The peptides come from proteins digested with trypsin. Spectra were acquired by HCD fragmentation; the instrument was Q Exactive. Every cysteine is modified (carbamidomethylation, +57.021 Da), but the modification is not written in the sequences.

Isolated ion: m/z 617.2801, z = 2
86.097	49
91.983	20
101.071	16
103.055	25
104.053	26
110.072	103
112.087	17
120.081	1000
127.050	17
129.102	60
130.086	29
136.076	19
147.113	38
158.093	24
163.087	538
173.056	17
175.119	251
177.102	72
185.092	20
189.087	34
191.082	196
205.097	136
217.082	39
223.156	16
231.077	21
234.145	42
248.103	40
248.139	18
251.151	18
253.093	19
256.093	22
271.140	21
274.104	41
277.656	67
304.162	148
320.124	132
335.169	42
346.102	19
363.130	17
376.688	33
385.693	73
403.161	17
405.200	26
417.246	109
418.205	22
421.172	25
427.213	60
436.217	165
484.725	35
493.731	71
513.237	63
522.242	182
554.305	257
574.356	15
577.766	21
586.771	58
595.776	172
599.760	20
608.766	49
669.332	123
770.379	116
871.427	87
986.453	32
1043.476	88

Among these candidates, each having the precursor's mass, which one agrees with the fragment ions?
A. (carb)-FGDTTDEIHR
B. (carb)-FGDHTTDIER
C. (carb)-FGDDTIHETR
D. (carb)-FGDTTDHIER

D; (carb)-FGDTTDHIER. b and y ions with a match: 15 for A, 12 for B, 10 for C and 17 for D.

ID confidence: high
Identified fragments:
ion	m/z
imm. F	120.081
a1	163.087
y4	554.305
y1	175.119
b1	191.082
y9^2+	522.242
y7^2+	436.217
y2	304.162
y5	669.332
y6	770.379
y3	417.246
imm. H	110.072
y9	1043.476
y7	871.427
y6^2+	385.693
y8^2+	493.731
y9-H2O^2+	513.237
y7-H2O^2+	427.213
imm. L/I	86.097
prec-NH3^2+	608.766
y5^2+	335.169
int(GDT)	274.104
b2	248.103
int(DT)	217.082
y8-H2O^2+	484.725
int(DT-CO)	189.087
y6-H2O^2+	376.688
y8	986.453
y1-NH3	158.093
int(GDT-H2O)	256.093
int(DH)	253.093
int(HI)	251.151
b3	363.130
imm. R-NH3	112.087
int(GD)	173.056
int(HI-CO)	223.156